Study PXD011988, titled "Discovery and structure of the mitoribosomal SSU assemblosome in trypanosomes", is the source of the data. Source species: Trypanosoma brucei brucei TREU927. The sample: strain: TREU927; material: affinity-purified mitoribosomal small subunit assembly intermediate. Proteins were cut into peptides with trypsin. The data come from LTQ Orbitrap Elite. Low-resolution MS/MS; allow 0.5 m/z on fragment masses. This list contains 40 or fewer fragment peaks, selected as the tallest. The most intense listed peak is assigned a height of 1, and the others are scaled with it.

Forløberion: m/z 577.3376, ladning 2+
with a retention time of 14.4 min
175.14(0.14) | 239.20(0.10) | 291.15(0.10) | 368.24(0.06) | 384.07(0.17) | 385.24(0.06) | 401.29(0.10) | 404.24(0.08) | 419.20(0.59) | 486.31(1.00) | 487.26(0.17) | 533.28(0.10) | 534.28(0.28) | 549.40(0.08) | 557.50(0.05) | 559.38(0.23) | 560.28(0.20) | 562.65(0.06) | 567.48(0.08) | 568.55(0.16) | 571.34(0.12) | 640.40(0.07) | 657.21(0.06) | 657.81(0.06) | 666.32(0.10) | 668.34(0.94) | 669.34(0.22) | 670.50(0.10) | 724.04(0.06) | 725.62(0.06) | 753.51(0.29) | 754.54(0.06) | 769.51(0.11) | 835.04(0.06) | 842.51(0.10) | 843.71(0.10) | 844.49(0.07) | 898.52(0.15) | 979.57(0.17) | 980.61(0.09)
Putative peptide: VREVVGLPER, 99%
Modifications: none
Elemental formula: C50H88N16O15
Mass error: -0.7 ppm
Bond coverage: 6 of 9
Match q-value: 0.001
Protein's organism: Trypanosoma brucei
Neutral mass: 1152.661 Da
Residues the ladder does not order: V1-R2, P8-E9
Matched peaks: 175.14 y1, 239.20 b2-NH3, 368.24 b3-NH3, 401.29 y3, 568.55 prec-H2O++, 571.34 y5, 640.40 b6, 753.51 b7, 754.54 b7 13C, 769.51 y7, 898.52 y8, 979.57 b9, 980.61 b9 13C